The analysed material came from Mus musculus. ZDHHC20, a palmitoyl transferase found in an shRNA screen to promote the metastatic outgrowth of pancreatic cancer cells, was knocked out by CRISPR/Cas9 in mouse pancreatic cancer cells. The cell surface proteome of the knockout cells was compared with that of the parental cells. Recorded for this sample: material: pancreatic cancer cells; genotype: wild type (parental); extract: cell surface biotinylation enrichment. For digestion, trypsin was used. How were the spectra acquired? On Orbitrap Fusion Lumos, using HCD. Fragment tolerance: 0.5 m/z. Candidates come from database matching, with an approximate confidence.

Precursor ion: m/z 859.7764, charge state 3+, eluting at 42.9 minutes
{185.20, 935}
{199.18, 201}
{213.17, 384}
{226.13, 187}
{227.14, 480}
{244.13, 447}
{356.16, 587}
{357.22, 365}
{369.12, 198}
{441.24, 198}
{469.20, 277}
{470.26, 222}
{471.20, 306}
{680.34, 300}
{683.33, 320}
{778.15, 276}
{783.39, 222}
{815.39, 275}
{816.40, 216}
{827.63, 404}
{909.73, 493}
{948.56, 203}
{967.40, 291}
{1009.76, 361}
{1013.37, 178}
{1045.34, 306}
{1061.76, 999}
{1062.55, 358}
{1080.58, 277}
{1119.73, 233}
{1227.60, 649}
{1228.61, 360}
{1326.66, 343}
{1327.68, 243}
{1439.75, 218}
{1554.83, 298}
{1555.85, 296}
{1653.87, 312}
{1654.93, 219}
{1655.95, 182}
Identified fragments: 680.34: y6, 967.40: y8 +MR, 1080.58: y9 +L, 1227.60: y10 +F, 1326.66: y11 +V, 1439.75: y12 +L, 1554.83: y13 +D, 778.15: y13²⁺, 1653.87: y14 +V, 827.63: y14²⁺, 948.56: y16²⁺ +EI, 1013.37: y17²⁺ +E, 1061.76: y18²⁺ +P, 213.17: b2 +VL, 185.20: a2, 783.39: a7 or y20-H2O³⁺, 1228.61: y10 M+1, 1327.68: y11 M+1, 1555.85: y13 M+1, 1654.93: y14 M+1
Candidate sequences:
- VLQDPEEIVDLVFLMRPSSMMK (prob. 99%)
PTMs: none
Chemical formula: C114H189N27O34S3
Monoisotopic mass: 2576.3052 Da
Intensity explained: 54%
Backbone bonds with an ion: 12 of 21
Species: Mus musculus
Measured neutral mass: 2576.307 Da
Residues whose order the peaks leave open: V1-L2, Q3-D4, E7-I8, M15-R16, P17-K22